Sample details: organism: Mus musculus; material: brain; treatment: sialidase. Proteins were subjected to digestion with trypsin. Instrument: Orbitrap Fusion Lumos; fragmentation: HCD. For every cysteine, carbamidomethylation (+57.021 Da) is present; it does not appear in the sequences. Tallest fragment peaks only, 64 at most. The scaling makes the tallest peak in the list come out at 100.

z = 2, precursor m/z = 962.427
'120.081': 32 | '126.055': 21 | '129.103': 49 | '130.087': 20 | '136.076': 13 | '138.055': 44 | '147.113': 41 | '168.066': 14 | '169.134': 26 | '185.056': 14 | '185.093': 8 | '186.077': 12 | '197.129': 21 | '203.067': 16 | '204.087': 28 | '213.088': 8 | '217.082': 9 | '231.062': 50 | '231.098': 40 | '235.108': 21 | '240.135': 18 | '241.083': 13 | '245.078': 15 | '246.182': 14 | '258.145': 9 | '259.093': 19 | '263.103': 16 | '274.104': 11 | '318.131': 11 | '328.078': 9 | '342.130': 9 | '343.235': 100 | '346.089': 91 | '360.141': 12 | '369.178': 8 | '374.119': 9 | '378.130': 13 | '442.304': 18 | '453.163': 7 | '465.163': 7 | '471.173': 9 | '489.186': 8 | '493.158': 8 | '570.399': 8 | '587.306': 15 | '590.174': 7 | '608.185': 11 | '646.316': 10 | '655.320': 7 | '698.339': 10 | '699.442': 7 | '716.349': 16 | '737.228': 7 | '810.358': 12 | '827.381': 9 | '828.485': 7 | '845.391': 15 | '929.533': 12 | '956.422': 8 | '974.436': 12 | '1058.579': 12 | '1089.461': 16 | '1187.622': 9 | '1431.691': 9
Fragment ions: {"y1": 147.113, "y2": 246.182, "y3": 343.235, "y4": 442.304, "y5": 570.399, "y6": 699.442, "y7": 828.485, "y8": 929.533, "y9": 1058.579, "y10": 1187.622, "y12": 1431.691, "y12++": 716.349, "b2": 231.062, "b3": 346.089, "b4": 493.158, "b5": 608.185, "b6": 737.228, "y1-H2O": 129.103, "y1-NH3": 130.087, "b3-H2O": 328.078, "b5-H2O": 590.174, "a2": 203.067, "a4": 465.163, "internal-VP-CO": 169.134, "internal-VP": 197.129, "internal-ET-H2O": 213.088, "internal-DE-CO": 217.082, "internal-ET": 231.098, "internal-DF-CO": 235.108, "internal-EK-H2O": 240.135, "internal-EE-H2O": 241.083, "internal-DE": 245.078, "internal-EK": 258.145, "internal-EE": 259.093, "internal-DF": 263.103, "internal-EET-H2O": 342.130, "internal-EET": 360.141, "internal-DEE": 374.119, "internal-DDF": 378.130, "internal-EEET": 489.186, "imm(F)": 120.081}
Match: DDDFDEEETEEKVPVK
Confidence: 0.99
Modified residues: none
Molecular formula: C81H122N18O36
Source protein: Nucleophosmin (Npm1, Q61937)
Cleavage: one end was not made by the enzyme
Residues the ladder does not order: none